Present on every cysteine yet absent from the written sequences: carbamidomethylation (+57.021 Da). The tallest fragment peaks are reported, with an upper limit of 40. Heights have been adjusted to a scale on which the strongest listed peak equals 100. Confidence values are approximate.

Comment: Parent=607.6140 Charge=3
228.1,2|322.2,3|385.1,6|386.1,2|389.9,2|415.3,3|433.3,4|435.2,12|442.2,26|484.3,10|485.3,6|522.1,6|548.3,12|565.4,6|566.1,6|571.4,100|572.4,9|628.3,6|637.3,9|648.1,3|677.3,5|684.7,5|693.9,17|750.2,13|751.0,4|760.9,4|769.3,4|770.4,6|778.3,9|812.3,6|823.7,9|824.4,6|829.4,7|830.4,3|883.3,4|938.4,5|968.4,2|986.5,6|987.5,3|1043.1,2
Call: HLCLCQACTEILM(ox)R - high, 99%
PTMs: oxidation on M13
Chemical formula: C73H125N23O23S4
Monoisotopic mass: 1819.8202 Da
Precursor error: +0.0 ppm
Matched intensity: 40%
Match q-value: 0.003
Protein: E3 ubiquitin-protein ligase RNF26 (RNF26, Q9BY78)
Location: 397-410
Protein's organism: Homo sapiens
Stretches of unproven order: H1-Q6
Ions assigned:
mz,ion
442.2,b7(2+)
693.9,b11(2+)
750.2,b12(2+)
435.2,y3
548.3,y4
823.7,b13(2+)
778.3,y6
637.3,b10(2+)
522.1,b8(2+)
812.3,b6
628.3,b10-18(2+)
677.3,y5
938.4,y7
883.3,b7
322.2,y2

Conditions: The specimen is from Homo sapiens. The study asks how the ER-embedded ubiquitin ligase RNF26 and vimentin filaments anchor the perinuclear ER and endosomes. Proteins pulled down with the GST-tagged RNF26 cytoplasmic tail were separated by SDS-PAGE. Selected silver-stained bands, and the same gel regions in the GST control lane, were cut out and identified by LC-MS. GST pull-down with RNF26 cytoplasmic tail or GST alone; silver-stained SDS-PAGE bands excised, reduced with DTT, alkylated with iodoacetamide, in-gel trypsin digested; LC-MS/MS on LTQ FT Ultra. Conditions of this sample: material: gel band from GST pull-down; extract: in-gel tryptic digest of silver-stained SDS-PAGE band. Proteolysis: trypsin. Instrument and fragmentation method: LTQ FT Ultra, CID. The fragment scans are low resolution (about ±0.5 m/z).